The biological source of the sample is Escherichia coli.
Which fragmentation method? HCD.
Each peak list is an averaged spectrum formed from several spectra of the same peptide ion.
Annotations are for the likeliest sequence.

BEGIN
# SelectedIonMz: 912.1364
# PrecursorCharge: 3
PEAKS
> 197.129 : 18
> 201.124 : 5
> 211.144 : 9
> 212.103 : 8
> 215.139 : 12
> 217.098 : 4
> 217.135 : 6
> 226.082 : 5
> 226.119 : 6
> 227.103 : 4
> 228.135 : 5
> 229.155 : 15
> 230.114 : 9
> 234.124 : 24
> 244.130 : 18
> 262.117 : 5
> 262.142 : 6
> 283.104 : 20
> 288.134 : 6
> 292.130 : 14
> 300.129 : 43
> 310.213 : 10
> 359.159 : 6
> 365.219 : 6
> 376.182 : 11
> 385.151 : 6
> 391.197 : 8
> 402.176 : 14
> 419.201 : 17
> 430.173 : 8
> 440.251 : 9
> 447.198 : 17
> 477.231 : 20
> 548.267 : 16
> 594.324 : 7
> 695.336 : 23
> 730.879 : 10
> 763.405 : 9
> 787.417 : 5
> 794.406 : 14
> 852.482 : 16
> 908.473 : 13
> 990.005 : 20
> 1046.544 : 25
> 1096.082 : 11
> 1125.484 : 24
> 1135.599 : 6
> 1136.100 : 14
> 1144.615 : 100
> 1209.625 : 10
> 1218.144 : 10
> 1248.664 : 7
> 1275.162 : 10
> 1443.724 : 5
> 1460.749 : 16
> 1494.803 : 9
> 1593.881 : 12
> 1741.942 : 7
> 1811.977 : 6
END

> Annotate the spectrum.
197.129	internal PV
211.144	internal LP
230.114	y4-18(2+)
234.124	internal NF-28
244.130	y2-18
262.117	internal NF
262.142	y2
283.104	b3-17
300.129	b3
310.213	internal PVL
359.159	y3-17
376.182	y3
391.197	internal LYN
419.201	a4
430.173	b4-17
447.198	b4
477.231	y4
548.267	y5
695.336	y6
730.879	y13(2+)
787.417	y14(2+)
794.406	y7
908.473	y16(2+)
990.005	y17(2+)
1046.544	y18(2+)
1096.082	y19(2+)
1135.599	y20-18(2+)
1136.100	y20-17(2+)
1144.615	y20(2+)
1209.625	y21-17(2+)
1218.144	y21(2+)
1248.664	y11
1275.162	y22(2+)
1443.724	y13-17
1460.749	y13

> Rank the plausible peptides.
GQNFPVLYNQLPDRNAIVFATNDK
Probability: 99%

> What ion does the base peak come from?
m/z 1144.615 = y20(2+); the last 20 residues (PVLYNQLPDRNAIVFATNDK), charge 2+.

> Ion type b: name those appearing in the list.
b3 and b4.

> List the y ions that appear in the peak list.
y2, y3, y4, y5, y6, y7, y11, y13, y14, y16, y17, y18, y19, y20, y21 and y22.

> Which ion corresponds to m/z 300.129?
m/z 300.129 = b3; the first 3 residues (GQN), charge 1+.